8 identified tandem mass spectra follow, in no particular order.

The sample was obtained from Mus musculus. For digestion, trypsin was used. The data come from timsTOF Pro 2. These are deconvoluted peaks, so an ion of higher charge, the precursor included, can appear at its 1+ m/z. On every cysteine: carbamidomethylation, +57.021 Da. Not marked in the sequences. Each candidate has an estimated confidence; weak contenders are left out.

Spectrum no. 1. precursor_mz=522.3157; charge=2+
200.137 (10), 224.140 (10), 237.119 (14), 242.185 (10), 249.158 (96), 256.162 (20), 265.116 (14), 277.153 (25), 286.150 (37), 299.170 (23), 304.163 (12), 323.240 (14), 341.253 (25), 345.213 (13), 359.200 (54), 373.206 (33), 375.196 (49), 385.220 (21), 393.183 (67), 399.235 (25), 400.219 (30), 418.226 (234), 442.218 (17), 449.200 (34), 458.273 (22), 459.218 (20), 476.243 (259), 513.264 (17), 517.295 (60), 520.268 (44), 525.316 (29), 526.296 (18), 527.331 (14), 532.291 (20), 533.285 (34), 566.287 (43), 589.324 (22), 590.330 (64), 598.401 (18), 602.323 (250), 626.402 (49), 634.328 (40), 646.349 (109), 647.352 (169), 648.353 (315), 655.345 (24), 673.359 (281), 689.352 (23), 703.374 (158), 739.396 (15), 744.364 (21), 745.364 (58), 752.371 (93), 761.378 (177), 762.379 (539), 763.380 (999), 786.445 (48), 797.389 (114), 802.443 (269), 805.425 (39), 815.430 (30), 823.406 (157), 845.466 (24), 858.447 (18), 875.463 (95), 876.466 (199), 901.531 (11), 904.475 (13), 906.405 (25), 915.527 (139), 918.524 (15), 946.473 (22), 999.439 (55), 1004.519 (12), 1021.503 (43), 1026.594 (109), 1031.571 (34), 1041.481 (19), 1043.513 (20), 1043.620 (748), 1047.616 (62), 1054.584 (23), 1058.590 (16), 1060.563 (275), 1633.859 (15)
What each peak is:
418.226 → y4
517.295 → y5
703.374 → y6
802.443 → y7
915.527 → y8
242.185 → b2
341.253 → b3
527.331 → b4
626.402 → b5
400.219 → y4-H2O
323.240 → b3-H2O
598.401 → a5
1043.620 → p
Call: KLVWVPSSK
Confidence in the match: high, 90%
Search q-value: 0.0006 | Organism: Mus musculus

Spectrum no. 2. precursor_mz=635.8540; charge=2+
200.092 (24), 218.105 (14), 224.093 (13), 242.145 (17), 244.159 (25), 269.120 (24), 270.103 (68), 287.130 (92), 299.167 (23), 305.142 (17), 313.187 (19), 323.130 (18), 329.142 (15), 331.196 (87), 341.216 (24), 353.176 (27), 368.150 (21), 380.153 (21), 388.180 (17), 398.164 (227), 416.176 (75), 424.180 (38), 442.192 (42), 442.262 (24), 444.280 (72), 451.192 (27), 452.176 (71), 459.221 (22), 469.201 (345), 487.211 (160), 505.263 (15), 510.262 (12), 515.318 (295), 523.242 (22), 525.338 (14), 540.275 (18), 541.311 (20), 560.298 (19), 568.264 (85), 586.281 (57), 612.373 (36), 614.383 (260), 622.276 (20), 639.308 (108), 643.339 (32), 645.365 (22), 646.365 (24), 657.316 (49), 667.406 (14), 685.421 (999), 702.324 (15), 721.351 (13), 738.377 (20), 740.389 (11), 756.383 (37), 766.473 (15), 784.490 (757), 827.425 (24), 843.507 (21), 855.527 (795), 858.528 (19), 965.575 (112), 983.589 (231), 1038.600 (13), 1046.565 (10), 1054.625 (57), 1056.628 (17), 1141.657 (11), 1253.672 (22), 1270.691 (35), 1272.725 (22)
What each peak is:
331.196 → y3
444.280 → y4
515.318 → y5
614.383 → y6
685.421 → y7
784.490 → y8
855.527 → y9
983.589 → y10
1054.625 → y11
1141.657 → y12
416.176 → b4
487.211 → b5
586.281 → b6
657.316 → b7
756.383 → b8
827.425 → b9
313.187 → y3-H2O
667.406 → y7-H2O
766.473 → y8-H2O
965.575 → y10-H2O
398.164 → b4-H2O
469.201 → b5-H2O
568.264 → b6-H2O
639.308 → b7-H2O
738.377 → b8-H2O
388.180 → a4
459.221 → a5
1270.691 → p
341.216 → int(AVAV)
Call: ESAQAVAVALSPK
Confidence in the match: very high, 99%
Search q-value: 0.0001 | Organism: Mus musculus

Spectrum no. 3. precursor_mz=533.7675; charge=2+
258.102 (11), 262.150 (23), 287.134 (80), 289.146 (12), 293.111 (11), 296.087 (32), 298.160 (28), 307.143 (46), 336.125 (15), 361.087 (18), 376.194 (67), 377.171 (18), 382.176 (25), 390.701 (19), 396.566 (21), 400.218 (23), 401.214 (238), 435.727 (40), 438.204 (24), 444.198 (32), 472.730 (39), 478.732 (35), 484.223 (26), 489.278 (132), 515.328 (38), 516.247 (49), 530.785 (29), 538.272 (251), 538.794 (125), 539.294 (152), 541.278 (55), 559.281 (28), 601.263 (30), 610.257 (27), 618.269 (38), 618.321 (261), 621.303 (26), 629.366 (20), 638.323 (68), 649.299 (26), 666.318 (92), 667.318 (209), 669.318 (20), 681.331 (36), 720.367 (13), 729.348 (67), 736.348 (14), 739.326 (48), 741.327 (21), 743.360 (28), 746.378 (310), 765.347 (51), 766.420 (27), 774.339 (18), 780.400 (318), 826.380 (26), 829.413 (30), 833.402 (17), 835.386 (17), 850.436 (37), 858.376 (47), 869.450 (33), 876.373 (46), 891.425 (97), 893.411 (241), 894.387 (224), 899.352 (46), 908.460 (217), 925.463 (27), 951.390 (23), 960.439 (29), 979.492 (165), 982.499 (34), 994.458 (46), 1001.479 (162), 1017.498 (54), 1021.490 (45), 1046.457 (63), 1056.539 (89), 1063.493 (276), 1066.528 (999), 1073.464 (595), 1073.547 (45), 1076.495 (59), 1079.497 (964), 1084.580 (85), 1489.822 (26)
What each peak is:
401.214 → y3
538.272 → y4
667.318 → y5
780.400 → y6
390.701 → y6++
908.460 → y7
979.492 → y8
287.134 → b3
400.218 → b4
666.318 → b6
891.425 → y7-NH3
649.299 → b6-NH3
638.323 → a6
1066.528 → p
Call: SAQLEHPER
Confidence in the match: very high, 99%
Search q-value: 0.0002 | Organism: Mus musculus

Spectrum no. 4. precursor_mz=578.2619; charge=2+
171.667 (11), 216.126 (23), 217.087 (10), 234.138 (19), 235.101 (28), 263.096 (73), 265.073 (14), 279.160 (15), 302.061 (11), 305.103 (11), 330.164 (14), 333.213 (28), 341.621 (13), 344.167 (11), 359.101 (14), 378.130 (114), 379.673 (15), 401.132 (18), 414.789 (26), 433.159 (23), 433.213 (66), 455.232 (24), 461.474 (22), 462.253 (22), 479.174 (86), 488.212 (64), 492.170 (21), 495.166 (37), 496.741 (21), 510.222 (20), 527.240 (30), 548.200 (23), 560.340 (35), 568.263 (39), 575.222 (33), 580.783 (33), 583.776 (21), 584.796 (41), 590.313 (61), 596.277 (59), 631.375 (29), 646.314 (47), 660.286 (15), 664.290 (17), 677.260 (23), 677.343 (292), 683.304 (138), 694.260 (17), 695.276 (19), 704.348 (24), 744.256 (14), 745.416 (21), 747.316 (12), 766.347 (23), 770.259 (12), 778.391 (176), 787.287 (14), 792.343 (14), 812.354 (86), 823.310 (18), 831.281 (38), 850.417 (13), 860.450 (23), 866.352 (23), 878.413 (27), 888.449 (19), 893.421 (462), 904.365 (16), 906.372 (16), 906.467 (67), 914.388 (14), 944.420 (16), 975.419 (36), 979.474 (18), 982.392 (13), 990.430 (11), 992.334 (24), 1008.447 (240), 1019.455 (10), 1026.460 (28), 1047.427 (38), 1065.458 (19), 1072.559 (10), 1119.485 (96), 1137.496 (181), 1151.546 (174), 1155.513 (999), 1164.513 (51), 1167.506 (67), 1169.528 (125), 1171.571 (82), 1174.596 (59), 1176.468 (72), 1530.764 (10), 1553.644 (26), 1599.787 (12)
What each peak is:
333.213 → y3
462.253 → y4
590.313 → y5
677.343 → y6
778.391 → y7
893.421 → y8
1008.447 → y9
378.130 → b3
479.174 → b4
694.260 → b6
823.310 → b7
990.430 → y9-H2O
548.200 → b5-H2O
904.365 → b8-H2O
1155.513 → p
Call: FDDTSQEVSK
Confidence in the match: very high, 99%
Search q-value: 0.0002 | Organism: Mus musculus

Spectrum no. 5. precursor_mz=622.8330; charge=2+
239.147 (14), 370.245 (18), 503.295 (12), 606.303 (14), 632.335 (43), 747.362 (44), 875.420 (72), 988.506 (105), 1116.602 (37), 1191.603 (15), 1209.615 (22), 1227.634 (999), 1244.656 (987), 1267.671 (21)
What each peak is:
503.295 → y4
632.335 → y5
747.362 → y6
875.420 → y7
988.506 → y8
1116.602 → y9
370.245 → b3
239.147 → b2-H2O
1244.656 → p
Call: QKLQDETNLR
Confidence in the match: high, 90%
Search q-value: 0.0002 | Organism: Mus musculus

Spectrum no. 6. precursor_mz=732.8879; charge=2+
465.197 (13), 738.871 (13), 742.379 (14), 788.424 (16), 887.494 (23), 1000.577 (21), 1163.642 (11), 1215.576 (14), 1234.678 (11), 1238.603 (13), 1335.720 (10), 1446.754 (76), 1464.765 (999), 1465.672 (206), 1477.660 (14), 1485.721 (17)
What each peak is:
788.424 → y7
887.494 → y8
1000.577 → y9
1163.642 → y10
1234.678 → y11
1335.720 → y12
465.197 → b4
1464.765 → p
Call: ETAYIVERPSTAK
Confidence in the match: high, 90%
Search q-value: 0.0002 | Organism: Mus musculus

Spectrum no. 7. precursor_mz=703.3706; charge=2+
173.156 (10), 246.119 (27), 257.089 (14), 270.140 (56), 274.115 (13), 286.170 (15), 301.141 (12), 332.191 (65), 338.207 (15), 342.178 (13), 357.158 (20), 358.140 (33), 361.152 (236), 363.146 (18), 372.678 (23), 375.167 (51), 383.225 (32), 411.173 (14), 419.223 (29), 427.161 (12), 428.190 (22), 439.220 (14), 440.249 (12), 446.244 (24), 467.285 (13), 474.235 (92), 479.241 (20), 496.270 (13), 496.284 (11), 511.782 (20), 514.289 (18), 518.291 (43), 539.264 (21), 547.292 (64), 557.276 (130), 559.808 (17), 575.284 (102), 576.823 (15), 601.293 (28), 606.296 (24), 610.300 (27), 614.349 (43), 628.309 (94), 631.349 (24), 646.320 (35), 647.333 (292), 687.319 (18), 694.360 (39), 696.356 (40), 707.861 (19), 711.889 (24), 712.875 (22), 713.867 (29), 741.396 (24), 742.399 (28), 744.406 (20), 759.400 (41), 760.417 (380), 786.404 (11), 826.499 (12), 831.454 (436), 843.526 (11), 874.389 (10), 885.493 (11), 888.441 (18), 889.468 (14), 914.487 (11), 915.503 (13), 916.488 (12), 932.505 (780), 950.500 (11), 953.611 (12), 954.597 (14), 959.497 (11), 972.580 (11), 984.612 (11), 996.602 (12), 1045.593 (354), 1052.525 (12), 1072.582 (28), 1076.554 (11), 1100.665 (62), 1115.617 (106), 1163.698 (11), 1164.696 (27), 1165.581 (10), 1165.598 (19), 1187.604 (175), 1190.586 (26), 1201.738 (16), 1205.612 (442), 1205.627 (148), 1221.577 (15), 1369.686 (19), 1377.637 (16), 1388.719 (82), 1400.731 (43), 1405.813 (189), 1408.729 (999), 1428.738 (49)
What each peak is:
332.191 → y3
419.223 → y4
518.291 → y5
647.333 → y6
760.417 → y7
831.454 → y8
932.505 → y9
1045.593 → y10
1205.612 → y11
361.152 → b3
474.235 → b4
575.284 → b5
646.320 → b6
759.400 → b7
888.441 → b8
742.399 → y7-H2O
914.487 → y9-H2O
514.289 → y10-H2O++
1187.604 → y11-H2O
557.276 → b5-H2O
628.309 → b6-H2O
741.396 → b7-H2O
446.244 → a4
547.292 → a5
694.360 → p-H2O++
357.158 → int(CLT-H2O)
375.167 → int(CLT)
Call: SLCLTALEVSNAK
Confidence in the match: very high, 99%
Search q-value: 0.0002 | Organism: Mus musculus

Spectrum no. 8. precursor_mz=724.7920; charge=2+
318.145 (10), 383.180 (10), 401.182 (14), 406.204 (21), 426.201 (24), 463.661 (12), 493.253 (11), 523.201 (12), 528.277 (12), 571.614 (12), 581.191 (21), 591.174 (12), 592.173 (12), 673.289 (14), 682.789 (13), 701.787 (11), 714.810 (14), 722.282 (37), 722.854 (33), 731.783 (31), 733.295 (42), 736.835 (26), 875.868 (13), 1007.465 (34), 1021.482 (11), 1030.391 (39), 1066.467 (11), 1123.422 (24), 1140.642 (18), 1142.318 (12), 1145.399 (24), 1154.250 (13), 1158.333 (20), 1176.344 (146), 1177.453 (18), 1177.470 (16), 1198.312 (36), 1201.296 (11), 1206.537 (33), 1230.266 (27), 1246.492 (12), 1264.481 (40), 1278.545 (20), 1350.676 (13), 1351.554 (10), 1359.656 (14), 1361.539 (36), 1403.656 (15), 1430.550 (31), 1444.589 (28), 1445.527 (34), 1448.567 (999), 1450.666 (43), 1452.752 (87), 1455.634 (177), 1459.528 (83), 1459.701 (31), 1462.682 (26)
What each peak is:
406.204 → y4
1030.391 → y9
1177.453 → y10
1264.481 → y11
1361.539 → y12
401.182 → b4-H2O
1448.567 → p
Call: SPSFGEDCYGSSR
Confidence in the match: high, 90%
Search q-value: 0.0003 | Organism: Mus musculus